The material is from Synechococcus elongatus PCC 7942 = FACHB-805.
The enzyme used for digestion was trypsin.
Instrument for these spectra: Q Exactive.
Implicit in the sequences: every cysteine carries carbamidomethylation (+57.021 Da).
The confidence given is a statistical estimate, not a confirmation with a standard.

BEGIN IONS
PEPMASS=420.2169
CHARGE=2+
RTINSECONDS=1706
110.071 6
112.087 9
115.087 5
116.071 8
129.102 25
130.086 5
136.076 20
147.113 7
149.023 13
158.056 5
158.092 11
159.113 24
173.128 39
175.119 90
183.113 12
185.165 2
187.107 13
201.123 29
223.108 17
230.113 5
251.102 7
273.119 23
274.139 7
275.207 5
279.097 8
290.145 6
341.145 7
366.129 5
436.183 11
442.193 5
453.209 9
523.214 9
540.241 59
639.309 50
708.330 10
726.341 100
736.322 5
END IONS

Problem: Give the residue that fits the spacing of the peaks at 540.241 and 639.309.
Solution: The gap amounts to 99.068; the matching residue is valine (V) at residue mass 99.068.

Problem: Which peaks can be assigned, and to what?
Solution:
* 175.119 = y1 +R
* 290.145 = y2 +D
* 453.209 = y3 +Y
* 540.241 = y4 +S
* 639.309 = y5 +V
* 726.341 = y6 +S
* 201.123 = b2 +IS
* 158.092 = y1-NH3
* 273.119 = y2-NH3
* 436.183 = y3-NH3
* 523.214 = y4-NH3
* 708.330 = y6-H2O
* 183.113 = b2-H2O
* 173.128 = a2
* 159.113 = int(SV-CO)
* 187.107 = int(SV)
* 223.108 = int(SY-CO)
* 251.102 = int(SY)
* 274.139 = int(SVS)
* 279.097 = int(YD)
* 366.129 = int(SYD)
* 112.087 = imm(R-NH3)
* 136.076 = imm(Y)

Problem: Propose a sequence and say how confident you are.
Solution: ISVSYDR
How sure: secure, 99%
Other contenders: none in contention

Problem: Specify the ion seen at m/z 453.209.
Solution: The signal at m/z 453.209 is annotated y3: the last 3 residues (YDR), charge 1+.

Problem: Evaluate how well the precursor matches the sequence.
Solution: The mass error is +0.9 ppm, as the calculated m/z is 420.2165.